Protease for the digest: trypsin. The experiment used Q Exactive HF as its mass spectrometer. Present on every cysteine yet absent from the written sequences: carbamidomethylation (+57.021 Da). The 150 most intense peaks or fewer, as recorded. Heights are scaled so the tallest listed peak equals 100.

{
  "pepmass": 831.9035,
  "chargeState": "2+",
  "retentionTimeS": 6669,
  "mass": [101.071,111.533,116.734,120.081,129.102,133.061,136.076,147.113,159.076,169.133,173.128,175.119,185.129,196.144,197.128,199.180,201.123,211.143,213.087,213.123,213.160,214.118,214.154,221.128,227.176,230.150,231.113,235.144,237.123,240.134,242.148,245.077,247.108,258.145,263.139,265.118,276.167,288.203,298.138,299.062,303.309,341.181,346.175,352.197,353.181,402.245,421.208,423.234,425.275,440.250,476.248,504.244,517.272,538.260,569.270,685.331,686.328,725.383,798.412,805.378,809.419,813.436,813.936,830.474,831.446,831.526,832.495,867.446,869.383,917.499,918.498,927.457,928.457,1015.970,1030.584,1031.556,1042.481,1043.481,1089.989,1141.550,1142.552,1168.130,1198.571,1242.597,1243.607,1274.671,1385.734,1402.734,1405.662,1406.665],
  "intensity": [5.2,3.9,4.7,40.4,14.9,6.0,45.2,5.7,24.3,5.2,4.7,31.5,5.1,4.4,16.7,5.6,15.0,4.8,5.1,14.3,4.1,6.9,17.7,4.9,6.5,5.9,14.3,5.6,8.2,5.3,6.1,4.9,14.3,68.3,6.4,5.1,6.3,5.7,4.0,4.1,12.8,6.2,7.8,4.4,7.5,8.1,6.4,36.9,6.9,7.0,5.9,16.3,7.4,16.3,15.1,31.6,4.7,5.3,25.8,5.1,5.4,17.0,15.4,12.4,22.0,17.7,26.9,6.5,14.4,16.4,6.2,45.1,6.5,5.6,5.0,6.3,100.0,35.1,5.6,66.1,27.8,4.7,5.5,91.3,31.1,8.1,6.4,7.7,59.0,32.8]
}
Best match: TGVYTVDEIFDFTR (high)
Modified residues: none | Molecular formula: C76H111N17O25 | Explained intensity: 65% | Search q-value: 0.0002 | Residues the ladder does not order: T1-G2
Interpreted peaks: 120.081 = imm(F) | 136.076 = imm(Y) | 159.076 = b2 | 173.128 = internal-TV-28 | 175.119 = y1 | 201.123 = internal-TV | 230.150 = a3 | 235.144 = internal-VY-28 | 237.123 = internal-YT-28 | 240.134 = b3-18 | 245.077 = internal-DE | 247.108 = internal-YT-18 | 258.145 = b3 | 263.139 = internal-VY | 265.118 = internal-YT | 276.167 = y2 | 421.208 = b4 | 423.234 = y3 | 504.244 = b5-18 | 538.260 = y4 | 685.331 = y5 | 686.328 = y5+i | 798.412 = y6 | 927.457 = y7 | 928.457 = y7+i | 1042.481 = y8 | 1043.481 = y8+i | 1141.550 = y9 | 1142.552 = y9+i | 1242.597 = y10 | 1243.607 = y10+i | 1405.662 = y11 | 1406.665 = y11+i